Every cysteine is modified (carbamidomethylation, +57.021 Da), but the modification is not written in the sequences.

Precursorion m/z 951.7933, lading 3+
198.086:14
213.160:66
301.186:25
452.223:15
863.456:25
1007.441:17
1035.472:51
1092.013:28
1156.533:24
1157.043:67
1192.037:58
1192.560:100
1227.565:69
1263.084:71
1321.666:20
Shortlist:
#1 GTGIAAAELGYQAGADRIEGCLFGNGER | low
Observed mass: 2852.358 Da
Peak identities:
198.086:14 <b3-H2O>
213.160:66 <?>
301.186:25 <?>
452.223:15 <?>
863.456:25 <?>
1007.441:17 <?>
1035.472:51 <y19++>
1092.013:28 <y20++>
1156.533:24 <y21++>
1157.043:67 <?>
1192.037:58 <y22++>
1192.560:100 <?>
1227.565:69 <y23++>
1263.084:71 <y24++>
1321.666:20 <?>

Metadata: Sample: Amycolatopsis mediterranei S699. Experimental condition: material: cells. The digestion used trypsin. Spectra were acquired on Q Exactive.